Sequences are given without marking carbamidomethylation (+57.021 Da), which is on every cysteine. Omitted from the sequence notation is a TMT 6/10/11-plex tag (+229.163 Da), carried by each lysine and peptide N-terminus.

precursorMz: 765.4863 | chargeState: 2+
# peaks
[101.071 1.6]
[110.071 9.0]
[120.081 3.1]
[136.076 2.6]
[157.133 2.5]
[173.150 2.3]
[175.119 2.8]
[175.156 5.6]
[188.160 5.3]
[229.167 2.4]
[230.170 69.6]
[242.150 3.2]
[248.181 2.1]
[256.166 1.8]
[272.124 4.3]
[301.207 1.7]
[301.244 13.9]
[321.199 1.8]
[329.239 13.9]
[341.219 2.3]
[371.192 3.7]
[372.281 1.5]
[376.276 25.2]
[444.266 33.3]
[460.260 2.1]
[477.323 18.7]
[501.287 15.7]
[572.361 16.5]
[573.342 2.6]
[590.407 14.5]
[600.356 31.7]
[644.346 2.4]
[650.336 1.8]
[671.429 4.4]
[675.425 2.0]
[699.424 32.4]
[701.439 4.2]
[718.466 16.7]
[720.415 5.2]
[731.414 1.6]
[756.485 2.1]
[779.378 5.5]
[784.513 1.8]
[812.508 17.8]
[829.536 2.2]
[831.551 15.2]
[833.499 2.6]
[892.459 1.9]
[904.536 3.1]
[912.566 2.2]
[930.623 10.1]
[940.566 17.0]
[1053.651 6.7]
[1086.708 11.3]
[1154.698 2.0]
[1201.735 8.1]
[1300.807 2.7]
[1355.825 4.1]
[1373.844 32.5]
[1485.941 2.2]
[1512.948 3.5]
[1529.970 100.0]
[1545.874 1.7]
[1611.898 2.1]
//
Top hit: VDGVVIQLTK (confident, 99%)
Chemical formula: C64[13C]8H126N14[15N]2O19; Mass error: -0.9 ppm; Bond coverage: 9 of 9
Fragment annotation:
| m/z | ion |
|---|---|
| 376.276 | y1 |
| 477.323 | y2 |
| 590.407 | y3 |
| 718.466 | y4 |
| 831.551 | y5 |
| 930.623 | y6 |
| 1086.708 | y8 |
| 1201.735 | y9 |
| 329.239 | b1 |
| 444.266 | b2 |
| 501.287 | b3 |
| 600.356 | b4 |
| 699.424 | b5 |
| 812.508 | b6 |
| 940.566 | b7 |
| 1053.651 | b8 |
| 1154.698 | b9 |
| 701.439 | y4-NH3 |
| 301.244 | a1 |
| 572.361 | a4 |
| 671.429 | a5 |
| 784.513 | a6 |
| 912.566 | a7 |
| 756.485 | p-H2O²⁺ |
| 1529.970 | p |
| 242.150 | IQ internal |
| 256.166 | GVV internal |
| 272.124 | DGV internal |
| 341.219 | VIQ internal |
| 371.192 | DGVV internal |
| 101.071 | Q immonium |
| 230.170 | whole tag |

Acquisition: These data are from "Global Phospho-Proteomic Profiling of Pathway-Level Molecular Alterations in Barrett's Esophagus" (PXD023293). The sample comes from Homo sapiens. For digestion, trypsin was used. Recorded on Q Exactive HF-X. These are deconvoluted peaks, so an ion of higher charge, the precursor included, can appear at its 1+ m/z.